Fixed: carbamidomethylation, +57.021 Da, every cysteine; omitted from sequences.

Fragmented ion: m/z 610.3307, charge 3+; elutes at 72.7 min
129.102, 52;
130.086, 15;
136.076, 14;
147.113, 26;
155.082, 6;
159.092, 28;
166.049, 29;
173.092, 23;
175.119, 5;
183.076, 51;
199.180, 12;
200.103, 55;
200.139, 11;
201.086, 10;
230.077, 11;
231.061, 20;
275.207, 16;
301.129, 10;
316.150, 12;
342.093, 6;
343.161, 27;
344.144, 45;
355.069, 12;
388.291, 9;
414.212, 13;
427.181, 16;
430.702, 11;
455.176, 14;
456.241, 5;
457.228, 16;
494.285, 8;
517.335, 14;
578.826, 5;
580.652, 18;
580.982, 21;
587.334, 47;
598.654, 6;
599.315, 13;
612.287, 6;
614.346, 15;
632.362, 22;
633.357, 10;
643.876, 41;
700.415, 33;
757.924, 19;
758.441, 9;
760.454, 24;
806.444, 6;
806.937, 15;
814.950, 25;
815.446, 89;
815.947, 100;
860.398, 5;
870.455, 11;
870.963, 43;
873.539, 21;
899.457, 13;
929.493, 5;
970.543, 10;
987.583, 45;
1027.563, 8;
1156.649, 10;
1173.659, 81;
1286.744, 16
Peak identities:
129.10,y1-H2O
130.09,y1-NH3
147.11,y1
159.09,Imm-W
183.08,b2-NH3
200.10,b2
231.06,int. N(+0.98)D
275.21,y2
301.13,int. WN
344.14,int. N(+0.98)DL
388.29,y3
414.21,int. IWN
457.23,int. N(+0.98)DLI
517.34,y4
578.83,y9-NH3++
587.33,y9++
599.32,b10++
614.35,y5-H2O
632.36,y5
643.88,y10++
700.42,y11++
757.92,y12++
760.45,y6
806.44,y13-H2O++
806.94,y13-NH3++
815.45,y13++
815.95,y13++ M+1
870.96,y14-NH3++
873.54,y7
987.58,y8
1173.66,y9
1286.74,y10
Sequence: AQN(+0.98)DLIWNIKDELKK (0.98)
Calculated monoisotopic mass: 1827.9731 Da | Intensity explained: 72% | Neutral mass: 1827.970 Da | Stretches of unproven order: A1-Q2

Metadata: The specimen is from Homo sapiens. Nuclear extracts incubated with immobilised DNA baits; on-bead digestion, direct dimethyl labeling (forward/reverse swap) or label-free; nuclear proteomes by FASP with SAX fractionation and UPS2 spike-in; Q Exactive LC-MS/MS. The proteins had been digested by trypsin. The data were collected using HCD fragmentation.